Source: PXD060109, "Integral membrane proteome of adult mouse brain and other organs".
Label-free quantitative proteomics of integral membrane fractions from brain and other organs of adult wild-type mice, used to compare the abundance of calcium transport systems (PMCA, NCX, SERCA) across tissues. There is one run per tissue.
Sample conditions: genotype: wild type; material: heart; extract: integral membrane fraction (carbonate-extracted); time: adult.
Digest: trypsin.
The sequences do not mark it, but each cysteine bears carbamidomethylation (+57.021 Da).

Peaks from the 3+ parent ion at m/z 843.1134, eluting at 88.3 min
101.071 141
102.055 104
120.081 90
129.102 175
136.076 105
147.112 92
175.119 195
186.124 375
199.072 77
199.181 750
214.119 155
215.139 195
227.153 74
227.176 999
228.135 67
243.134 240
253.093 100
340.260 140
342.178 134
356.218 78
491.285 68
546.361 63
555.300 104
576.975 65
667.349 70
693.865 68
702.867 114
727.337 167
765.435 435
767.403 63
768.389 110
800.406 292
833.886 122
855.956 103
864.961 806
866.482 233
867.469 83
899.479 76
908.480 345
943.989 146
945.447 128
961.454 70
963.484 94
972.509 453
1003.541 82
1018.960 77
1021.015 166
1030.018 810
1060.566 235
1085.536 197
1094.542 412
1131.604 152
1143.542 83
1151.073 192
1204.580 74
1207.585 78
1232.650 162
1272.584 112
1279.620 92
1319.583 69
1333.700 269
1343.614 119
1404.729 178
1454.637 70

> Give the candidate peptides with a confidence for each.
LLLEN(deam)GASPNLATTAGHTPLHTAAR
Confidence: firm, 99%

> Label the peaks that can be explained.
y1: 175.119
y5: 555.300
y7: 765.435
y8: 866.482
y9: 1003.541
y10: 1060.566
y11: 1131.604
y12: 1232.650
y13: 1333.700
y13^2+: 667.349
y14: 1404.729
y14^2+: 702.867
y17^2+: 864.961
y18^2+: 908.480
y19^2+: 943.989
y20^2+: 972.509
y21^2+: 1030.018
y22^2+: 1094.542
y23^2+: 1151.073
b2: 227.176
b3: 340.260
y14-18^2+: 693.865
y17-18^2+: 855.956
y18-18^2+: 899.479
y21-18^2+: 1021.015
y22-18^2+: 1085.536
a2: 199.181
int(LE-28): 215.139
int(NL): 228.135
int(LE): 243.134
int(LLE): 356.218
E immonium: 102.055

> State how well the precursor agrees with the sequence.
Calculated m/z: 843.1136; error: -0.3 ppm.

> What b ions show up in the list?
b2 and b3.

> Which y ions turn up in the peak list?
y1, y5, y7, y8, y9, y10, y11, y12, y13, y14, y17, y18, y19, y20, y21, y22 and y23.

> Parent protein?
Ankyrin-1 (Ank1, Q02357), residues 484 to 508.